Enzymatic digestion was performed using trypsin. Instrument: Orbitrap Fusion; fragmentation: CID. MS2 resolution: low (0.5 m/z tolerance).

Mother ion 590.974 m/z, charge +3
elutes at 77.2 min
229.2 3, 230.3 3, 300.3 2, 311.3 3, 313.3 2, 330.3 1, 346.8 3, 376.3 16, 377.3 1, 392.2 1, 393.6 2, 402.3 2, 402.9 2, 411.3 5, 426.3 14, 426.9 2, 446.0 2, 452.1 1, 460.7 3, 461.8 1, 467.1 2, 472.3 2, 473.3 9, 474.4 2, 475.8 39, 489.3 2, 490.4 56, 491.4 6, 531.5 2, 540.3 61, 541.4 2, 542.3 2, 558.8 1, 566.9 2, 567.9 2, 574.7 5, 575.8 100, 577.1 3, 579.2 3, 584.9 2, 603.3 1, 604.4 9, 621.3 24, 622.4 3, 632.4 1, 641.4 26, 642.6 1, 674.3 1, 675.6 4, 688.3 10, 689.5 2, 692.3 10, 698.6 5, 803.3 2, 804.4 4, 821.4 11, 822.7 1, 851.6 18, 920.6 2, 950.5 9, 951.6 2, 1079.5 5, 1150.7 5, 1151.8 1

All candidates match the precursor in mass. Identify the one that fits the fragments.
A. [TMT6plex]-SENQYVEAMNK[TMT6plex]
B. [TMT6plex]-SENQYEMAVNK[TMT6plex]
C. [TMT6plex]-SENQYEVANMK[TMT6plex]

Choice A ([TMT6plex]-SENQYVEAMNK[TMT6plex]). The number of matched b and y ions is 17 for A, 9 for B and 13 for C.

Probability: 0.99
Fragment assignments:
* 575.8 = b8(2+)
* 540.3 = b7(2+)
* 490.4 = y2
* 475.8 = b6(2+)
* 641.4 = b9(2+)
* 621.3 = y3
* 851.6 = b5
* 376.3 = y1
* 426.3 = b5(2+)
* 821.4 = y5
* 688.3 = b4
* 692.3 = y4
* 473.3 = y2-NH3
* 604.4 = y3-NH3
* 950.5 = b6
* 491.4 = y2 iso1
* 1150.7 = b8
* 1079.5 = b7
* 698.6 = b10(2+)
* 411.3 = y5(2+)
* 804.4 = y5-NH3
* 622.4 = y3 iso1
* 346.8 = y4(2+)
* 311.3 = y3(2+)
* 460.7 = y6(2+)
* 402.3 = y5-H2O(2+)
* 531.5 = b7-H2O(2+)
* 951.6 = b6 iso1
* 920.6 = y6
* 474.4 = y2-NH3 iso1
* 377.3 = y1 iso1
* 1151.8 = b8 iso1